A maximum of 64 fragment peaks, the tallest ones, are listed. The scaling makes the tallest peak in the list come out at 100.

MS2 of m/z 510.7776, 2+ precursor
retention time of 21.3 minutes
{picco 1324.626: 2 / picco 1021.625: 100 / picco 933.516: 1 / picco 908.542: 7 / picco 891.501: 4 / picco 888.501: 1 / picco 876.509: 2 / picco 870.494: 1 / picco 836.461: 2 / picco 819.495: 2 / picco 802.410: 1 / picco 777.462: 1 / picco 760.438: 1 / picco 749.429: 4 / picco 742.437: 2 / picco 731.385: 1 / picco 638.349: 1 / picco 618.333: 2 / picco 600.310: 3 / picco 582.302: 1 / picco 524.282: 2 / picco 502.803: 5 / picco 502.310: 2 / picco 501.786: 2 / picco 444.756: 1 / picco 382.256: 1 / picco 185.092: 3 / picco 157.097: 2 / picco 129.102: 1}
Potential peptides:
1. SPSPKPHASL 90%
PTMs: none | Chemical formula: C45H73N13O14 | Monoisotopic mass: 1019.5400 Da | Error: +0.6 ppm | Cleavages seen: 5 of 9 | Taxon: Homo sapiens | Measured neutral mass: 1019.541 Da
Annotated peaks:
mz,ion
749.429,y7
185.092,b2
836.461,y8
157.097,a2
524.282,y5
933.516,y9
731.385,b7
Likely co-fragmented peptide: KPRPPPSQL (2+, m/z 510.30): b3 382.256, y6 638.349, b8 888.501, y8 891.501

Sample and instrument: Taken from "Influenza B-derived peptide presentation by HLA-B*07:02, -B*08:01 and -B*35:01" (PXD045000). The sample was sourced from Homo sapiens. The sample: strain: C1R.B*07:02; material: B-lymphoblastoid cells; genotype: transfected with HLA-B*07:02; treatment: uninfected; extract: HLA class I peptides immunopurified with W6/32 antibody; fraction: pool 7. The peptides under study were measured in the absence of a protease digestion step. Spectrometer: Q Exactive.